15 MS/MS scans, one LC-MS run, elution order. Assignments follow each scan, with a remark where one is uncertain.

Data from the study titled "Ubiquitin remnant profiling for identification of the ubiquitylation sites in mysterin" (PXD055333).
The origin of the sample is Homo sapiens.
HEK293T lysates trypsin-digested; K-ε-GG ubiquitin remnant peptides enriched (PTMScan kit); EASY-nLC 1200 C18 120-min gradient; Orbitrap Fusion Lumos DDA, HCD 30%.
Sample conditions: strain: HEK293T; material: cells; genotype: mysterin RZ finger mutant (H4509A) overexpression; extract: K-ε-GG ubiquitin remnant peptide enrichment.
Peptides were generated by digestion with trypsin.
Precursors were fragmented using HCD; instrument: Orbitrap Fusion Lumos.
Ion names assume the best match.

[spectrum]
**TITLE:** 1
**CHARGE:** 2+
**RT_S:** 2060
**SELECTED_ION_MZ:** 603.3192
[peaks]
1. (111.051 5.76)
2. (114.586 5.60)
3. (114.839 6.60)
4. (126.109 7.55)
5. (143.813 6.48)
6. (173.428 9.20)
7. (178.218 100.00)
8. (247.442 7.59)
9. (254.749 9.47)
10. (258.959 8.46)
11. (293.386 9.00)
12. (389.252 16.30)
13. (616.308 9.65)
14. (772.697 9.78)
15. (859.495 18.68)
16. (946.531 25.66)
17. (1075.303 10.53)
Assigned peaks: 389.252 -> y2; 859.495 -> y6; 946.531 -> y7
Suggested sequence: GAMSTQQIK(+114.04)K
Estimated confidence: moderate, 70%
Could also be: GAMSTQQIKK(+114.04) [very weak, 20%]
Localization is not certain.

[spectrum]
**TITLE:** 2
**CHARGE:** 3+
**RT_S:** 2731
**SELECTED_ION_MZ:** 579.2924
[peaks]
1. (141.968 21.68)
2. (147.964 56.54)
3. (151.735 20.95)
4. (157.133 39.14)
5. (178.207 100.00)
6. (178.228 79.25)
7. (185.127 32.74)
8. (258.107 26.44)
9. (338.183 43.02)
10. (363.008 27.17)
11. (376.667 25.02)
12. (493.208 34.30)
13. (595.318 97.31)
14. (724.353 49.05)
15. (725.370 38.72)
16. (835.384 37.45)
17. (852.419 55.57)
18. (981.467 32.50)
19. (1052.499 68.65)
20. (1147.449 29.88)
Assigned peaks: 338.183 -> y2; 595.318 -> y5; 724.353 -> y6; 852.419 -> y7; 981.467 -> y8; 1052.499 -> y9; 185.127 -> b2; 835.384 -> y7-NH3; 157.133 -> a2; 258.107 -> int(QE)
Suggested sequence: IAQEK(+114.04)AEQESGLYR
Estimated confidence: very strong, 99%
Could also be: none
Bonds covered: 7 of 13

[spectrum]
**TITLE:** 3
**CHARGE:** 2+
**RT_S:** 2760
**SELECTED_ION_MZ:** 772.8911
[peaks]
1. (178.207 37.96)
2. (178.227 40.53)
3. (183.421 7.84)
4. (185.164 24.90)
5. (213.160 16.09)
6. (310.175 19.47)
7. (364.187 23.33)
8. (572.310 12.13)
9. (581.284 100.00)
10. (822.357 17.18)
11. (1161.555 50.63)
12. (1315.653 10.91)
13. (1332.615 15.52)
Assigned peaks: 822.357 -> y7; 1161.555 -> y9; 581.284 -> y9²⁺; 1332.615 -> y11; 213.160 -> b2; 185.164 -> a2
Suggested sequence: VLGNPK(+114.04)SDEMNVK
Estimated confidence: strong, 90%
Could also be: none
Bonds covered: 3 of 12

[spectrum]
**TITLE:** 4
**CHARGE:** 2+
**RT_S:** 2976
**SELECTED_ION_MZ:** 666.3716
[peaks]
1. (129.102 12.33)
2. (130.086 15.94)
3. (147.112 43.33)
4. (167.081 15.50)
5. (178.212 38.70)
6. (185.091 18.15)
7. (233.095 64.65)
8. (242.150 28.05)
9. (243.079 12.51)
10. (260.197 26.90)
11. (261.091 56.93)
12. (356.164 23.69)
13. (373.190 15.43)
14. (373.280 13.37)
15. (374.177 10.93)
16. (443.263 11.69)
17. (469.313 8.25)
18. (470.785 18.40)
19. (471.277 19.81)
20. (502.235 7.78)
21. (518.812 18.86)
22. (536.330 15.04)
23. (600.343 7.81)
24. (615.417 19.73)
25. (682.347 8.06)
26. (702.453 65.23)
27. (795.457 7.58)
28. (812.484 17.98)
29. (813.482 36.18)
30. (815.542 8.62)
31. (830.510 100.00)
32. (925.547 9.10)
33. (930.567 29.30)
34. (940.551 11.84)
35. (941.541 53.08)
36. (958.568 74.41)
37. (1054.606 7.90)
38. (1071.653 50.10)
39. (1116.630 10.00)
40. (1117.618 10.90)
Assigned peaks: 147.112 -> y1; 260.197 -> y2; 373.280 -> y3; 615.417 -> y4; 702.453 -> y5; 830.510 -> y6; 958.568 -> y7; 1071.653 -> y8; 536.330 -> y8²⁺; 261.091 -> b2; 374.177 -> b3; 502.235 -> b4; 129.102 -> y1-H2O; 130.086 -> y1-NH3; 813.482 -> y6-NH3; 940.551 -> y7-H2O; 941.541 -> y7-NH3; 470.785 -> y7-H2O²⁺; 471.277 -> y7-NH3²⁺; 243.079 -> b2-H2O; 356.164 -> b3-H2O; 233.095 -> a2; 242.150 -> int(LQ); 373.190 -> int(MLQ); 443.263 -> int(SK(+114.04)I); 469.313 -> int(K(+114.04)IL)
Suggested sequence: EMLQQSK(+114.04)ILK
Estimated confidence: very strong, 99%
Could also be: none
Bonds covered: 8 of 9

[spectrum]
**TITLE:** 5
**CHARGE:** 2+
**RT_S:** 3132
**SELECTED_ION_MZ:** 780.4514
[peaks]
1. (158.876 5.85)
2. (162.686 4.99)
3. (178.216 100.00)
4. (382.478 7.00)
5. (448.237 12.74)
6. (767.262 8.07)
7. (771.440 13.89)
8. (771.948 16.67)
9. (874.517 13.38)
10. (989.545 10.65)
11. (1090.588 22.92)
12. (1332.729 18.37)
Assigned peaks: 448.237 -> y3; 874.517 -> y7; 989.545 -> y8; 1090.588 -> y9; 1332.729 -> y10; 771.440 -> parent-H2O²⁺; 771.948 -> parent-H2O²⁺+i
Suggested sequence: KVK(+114.04)TDTVLILC(+57.02)R
Estimated confidence: strong, 85%
Could also be: none
Bonds covered: 5 of 11

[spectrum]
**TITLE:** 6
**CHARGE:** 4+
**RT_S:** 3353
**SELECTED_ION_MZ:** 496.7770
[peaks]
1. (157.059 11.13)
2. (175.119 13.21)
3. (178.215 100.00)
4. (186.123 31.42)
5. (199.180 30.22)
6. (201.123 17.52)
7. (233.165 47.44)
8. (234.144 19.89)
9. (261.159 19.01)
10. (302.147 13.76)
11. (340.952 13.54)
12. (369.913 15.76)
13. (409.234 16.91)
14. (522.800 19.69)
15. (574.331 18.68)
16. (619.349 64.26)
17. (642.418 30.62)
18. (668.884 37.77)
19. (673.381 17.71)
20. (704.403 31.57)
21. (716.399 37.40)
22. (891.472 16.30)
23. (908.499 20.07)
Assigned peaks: 234.144 -> y2; 642.418 -> y6; 619.349 -> y10²⁺; 668.884 -> y11²⁺; 704.403 -> y12²⁺; 261.159 -> b2; 233.165 -> a2
Suggested sequence: FLSSAAAVSK(+114.04)EHPVVISK
Estimated confidence: strong, 90%
Could also be: none
Bonds covered: 6 of 17

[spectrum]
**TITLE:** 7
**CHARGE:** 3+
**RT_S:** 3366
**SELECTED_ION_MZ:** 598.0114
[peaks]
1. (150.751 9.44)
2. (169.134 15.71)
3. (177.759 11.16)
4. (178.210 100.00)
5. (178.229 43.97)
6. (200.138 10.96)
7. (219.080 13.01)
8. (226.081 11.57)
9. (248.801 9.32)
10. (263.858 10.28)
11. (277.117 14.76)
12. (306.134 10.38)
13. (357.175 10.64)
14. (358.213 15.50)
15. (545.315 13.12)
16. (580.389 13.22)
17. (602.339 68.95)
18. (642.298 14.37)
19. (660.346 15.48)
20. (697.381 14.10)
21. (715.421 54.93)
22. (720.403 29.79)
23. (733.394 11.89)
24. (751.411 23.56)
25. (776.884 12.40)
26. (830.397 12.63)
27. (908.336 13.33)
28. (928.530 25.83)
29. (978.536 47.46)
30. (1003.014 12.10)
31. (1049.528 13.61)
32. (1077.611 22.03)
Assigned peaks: 545.315 -> y3; 602.339 -> y4; 715.421 -> y5; 358.213 -> y5²⁺; 928.530 -> y8; 751.411 -> b8; 978.536 -> b11; 1077.611 -> b12; 733.394 -> b8-H2O
Suggested sequence: VGVHTGTVLGGVLGQK(+114.04)R
Estimated confidence: strong, 90%
Could also be: none
Bonds covered: 6 of 16

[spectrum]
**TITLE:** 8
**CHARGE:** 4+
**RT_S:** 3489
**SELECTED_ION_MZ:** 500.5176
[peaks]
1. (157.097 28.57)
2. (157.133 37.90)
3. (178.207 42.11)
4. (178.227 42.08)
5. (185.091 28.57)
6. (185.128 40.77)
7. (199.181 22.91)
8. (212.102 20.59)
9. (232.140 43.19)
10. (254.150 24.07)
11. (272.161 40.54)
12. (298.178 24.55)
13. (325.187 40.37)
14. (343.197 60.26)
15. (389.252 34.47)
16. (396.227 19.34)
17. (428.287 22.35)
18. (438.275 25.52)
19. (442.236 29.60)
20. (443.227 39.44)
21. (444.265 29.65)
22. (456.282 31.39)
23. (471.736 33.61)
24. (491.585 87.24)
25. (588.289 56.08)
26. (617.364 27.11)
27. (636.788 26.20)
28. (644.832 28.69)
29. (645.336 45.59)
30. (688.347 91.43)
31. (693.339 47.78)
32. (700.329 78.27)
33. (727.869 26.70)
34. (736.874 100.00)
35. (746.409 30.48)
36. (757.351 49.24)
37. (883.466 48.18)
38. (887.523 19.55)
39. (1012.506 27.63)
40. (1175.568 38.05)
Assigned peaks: 389.252 -> y2; 617.364 -> y4; 746.409 -> y5; 883.466 -> y6; 442.236 -> y6²⁺; 1012.506 -> y7; 1175.568 -> y8; 588.289 -> y8²⁺; 644.832 -> y9²⁺; 688.347 -> y10²⁺; 736.874 -> y11²⁺; 491.585 -> y11³⁺; 185.128 -> b2; 272.161 -> b3; 343.197 -> b4; 456.282 -> b5; 727.869 -> y11-H2O²⁺; 254.150 -> b3-H2O; 325.187 -> b4-H2O; 438.275 -> b5-H2O; 157.133 -> a2; 428.287 -> a5; 157.097 -> int(PS-CO); 185.091 -> int(PS); 298.178 -> int(PSI)
Suggested sequence: LASALAPSIYEHEDIK(+114.04)K
Estimated confidence: very strong, 99%
Could also be: none
Bonds covered: 13 of 16

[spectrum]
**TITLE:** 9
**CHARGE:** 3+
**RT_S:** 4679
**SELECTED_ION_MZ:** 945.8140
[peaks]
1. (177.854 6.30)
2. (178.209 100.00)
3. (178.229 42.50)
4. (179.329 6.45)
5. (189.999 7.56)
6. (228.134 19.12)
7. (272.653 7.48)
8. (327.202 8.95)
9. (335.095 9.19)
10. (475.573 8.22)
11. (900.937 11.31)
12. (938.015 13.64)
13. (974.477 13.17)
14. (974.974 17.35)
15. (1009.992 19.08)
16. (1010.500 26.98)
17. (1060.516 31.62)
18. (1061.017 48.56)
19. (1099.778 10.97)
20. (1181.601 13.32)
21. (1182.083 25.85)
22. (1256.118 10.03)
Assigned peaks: 900.937 -> y16²⁺; 974.477 -> y17²⁺; 1009.992 -> y18²⁺; 1060.516 -> y19²⁺; 1181.601 -> y20²⁺; 228.134 -> b2; 327.202 -> b3; 974.974 -> y17²⁺+i; 1010.500 -> y18²⁺+i; 1061.017 -> y19²⁺+i
Suggested sequence: INVFK(+114.04)TAFSENEDDESRPAVALIR
Estimated confidence: strong, 90%
Could also be: none
Bonds covered: 7 of 23

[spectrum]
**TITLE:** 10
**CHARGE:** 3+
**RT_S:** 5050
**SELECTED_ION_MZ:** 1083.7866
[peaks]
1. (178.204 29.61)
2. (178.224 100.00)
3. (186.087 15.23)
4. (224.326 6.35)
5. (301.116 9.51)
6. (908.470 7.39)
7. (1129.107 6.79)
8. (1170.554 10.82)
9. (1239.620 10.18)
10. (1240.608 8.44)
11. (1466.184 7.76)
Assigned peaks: 908.470 -> y6; 1239.620 -> y9; 186.087 -> b2; 301.116 -> b3
Suggested sequence: NADMSEDMQQDAVDC(+57.02)ATQAMEK(+114.04)YNIEK
Estimated confidence: weak, 60%
Could also be: none

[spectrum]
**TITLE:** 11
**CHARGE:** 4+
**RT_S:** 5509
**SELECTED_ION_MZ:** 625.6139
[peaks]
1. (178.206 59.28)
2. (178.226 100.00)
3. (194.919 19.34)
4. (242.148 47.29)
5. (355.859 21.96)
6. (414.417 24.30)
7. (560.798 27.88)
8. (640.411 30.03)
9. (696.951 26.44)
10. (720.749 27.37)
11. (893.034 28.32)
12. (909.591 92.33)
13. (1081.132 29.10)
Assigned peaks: 909.591 -> y8; 640.411 -> y10²⁺; 696.951 -> y11²⁺; 242.148 -> b2
Suggested sequence: IQVPDYYDIIK(+114.04)KPIALNIIR
Estimated confidence: very weak, 35%
Could also be: IQVPDYYDIIKK(+114.04)PIALNIIR [very weak, 25%]
Localization is not certain.

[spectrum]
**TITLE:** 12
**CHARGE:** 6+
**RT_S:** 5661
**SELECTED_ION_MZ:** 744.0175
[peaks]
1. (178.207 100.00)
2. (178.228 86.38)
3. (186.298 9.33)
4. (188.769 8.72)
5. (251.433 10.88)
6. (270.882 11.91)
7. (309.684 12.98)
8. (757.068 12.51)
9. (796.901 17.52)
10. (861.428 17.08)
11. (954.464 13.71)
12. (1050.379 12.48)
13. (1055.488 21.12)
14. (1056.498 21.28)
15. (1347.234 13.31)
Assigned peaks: 796.901 -> y12²⁺; 861.428 -> y13²⁺; 954.464 -> y14²⁺; 1055.488 -> y16²⁺
Suggested sequence: EALKDEYDDLSDLTAAQQETLSDWESQFTFK(+114.04)YHHVGK
Estimated confidence: weak, 40%
Could also be: EALKDEYDDLSDLTAAQQETLSDWESQFTFKYHHVGK(+114.04) [very weak, 20%]
Localization is not certain.

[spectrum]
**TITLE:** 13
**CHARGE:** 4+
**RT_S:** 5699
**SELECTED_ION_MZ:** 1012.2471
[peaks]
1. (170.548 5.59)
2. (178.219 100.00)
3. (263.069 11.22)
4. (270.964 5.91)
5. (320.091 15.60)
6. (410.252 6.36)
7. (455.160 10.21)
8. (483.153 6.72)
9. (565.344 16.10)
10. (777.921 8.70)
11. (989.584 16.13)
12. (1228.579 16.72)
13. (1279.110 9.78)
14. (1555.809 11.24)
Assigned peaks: 565.344 -> y5; 989.584 -> y9; 1228.579 -> y22²⁺; 1279.110 -> y23²⁺; 263.069 -> b2; 320.091 -> b3; 483.153 -> b4; 455.160 -> a4
Suggested sequence: DM(+15.99)GYPLAVK(+114.04)LGTITPDGADVYSFQEEEPVLDPHLAK
Estimated confidence: weak, 60%
Could also be: none

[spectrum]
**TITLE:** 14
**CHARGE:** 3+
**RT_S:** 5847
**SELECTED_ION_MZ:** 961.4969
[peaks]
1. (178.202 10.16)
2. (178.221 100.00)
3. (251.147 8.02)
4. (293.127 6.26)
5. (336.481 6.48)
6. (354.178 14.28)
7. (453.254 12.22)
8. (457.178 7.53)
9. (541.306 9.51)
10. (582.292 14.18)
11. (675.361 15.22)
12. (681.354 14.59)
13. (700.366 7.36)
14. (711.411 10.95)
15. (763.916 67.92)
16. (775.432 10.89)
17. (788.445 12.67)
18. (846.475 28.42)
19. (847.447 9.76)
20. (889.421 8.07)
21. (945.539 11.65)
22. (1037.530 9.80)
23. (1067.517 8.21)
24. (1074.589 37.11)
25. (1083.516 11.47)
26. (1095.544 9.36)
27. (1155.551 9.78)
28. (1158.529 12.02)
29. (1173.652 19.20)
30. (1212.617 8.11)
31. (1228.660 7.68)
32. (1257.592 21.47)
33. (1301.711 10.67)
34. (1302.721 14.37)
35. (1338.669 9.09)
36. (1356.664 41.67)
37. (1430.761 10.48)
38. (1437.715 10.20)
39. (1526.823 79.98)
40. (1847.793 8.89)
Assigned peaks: 775.432 -> y7; 846.475 -> y8; 945.539 -> y9; 1074.589 -> y10; 1173.652 -> y11; 1301.711 -> y13; 1526.823 -> y16; 763.916 -> y16²⁺; 711.411 -> b6; 1158.529 -> b10; 1257.592 -> b11; 1356.664 -> b12; 1155.551 -> b23²⁺; 1338.669 -> b12-H2O; 354.178 -> int(PGAGA); 541.306 -> int(K(+114.04)NAI); 1302.721 -> y13+i
Suggested sequence: AVK(+114.04)NAIDDGC(+57.02)VVPGAGAVEVAMAEALIK
Estimated confidence: strong, 90%
Could also be: none
Bonds covered: 11 of 27

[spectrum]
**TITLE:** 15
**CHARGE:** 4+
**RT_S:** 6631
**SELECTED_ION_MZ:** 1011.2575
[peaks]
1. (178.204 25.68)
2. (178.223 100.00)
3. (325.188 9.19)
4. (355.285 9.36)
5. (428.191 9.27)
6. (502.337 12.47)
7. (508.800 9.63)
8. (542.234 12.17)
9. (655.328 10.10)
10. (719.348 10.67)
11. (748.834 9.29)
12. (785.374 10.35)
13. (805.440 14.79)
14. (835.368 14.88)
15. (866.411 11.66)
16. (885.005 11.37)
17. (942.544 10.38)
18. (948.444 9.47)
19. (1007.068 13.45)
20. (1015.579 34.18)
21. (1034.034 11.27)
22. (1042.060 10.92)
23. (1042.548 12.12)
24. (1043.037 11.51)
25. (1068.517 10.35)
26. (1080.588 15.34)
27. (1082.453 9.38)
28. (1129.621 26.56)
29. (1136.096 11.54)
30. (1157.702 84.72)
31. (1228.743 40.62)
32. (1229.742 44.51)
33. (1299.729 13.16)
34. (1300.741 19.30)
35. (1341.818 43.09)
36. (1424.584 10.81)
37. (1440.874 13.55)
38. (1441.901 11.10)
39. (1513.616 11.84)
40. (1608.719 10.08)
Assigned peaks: 502.337 -> y3; 1157.702 -> y9; 1228.743 -> y10; 1341.818 -> y11; 1440.874 -> y12; 885.005 -> y15²⁺; 719.348 -> b6; 866.411 -> b7; 1424.584 -> b13-H2O; 1608.719 -> b15-H2O; 325.188 -> int(PVQ); 428.191 -> int(PC(+57.02)AV); 1229.742 -> y10+i
Suggested sequence: WTQGFVFSESEGSALEQFEGGPC(+57.02)AVIAPVQAFLLK(+114.04)K
Estimated confidence: weak, 55%
Could also be: none
Probably mixed in: AFADAMEVIPSTLAENAGLNPISTVTELR/3 at m/z 1010.85, with 805.440 -> y7; 948.444 -> b9; 1015.579 -> y9; 1129.621 -> y10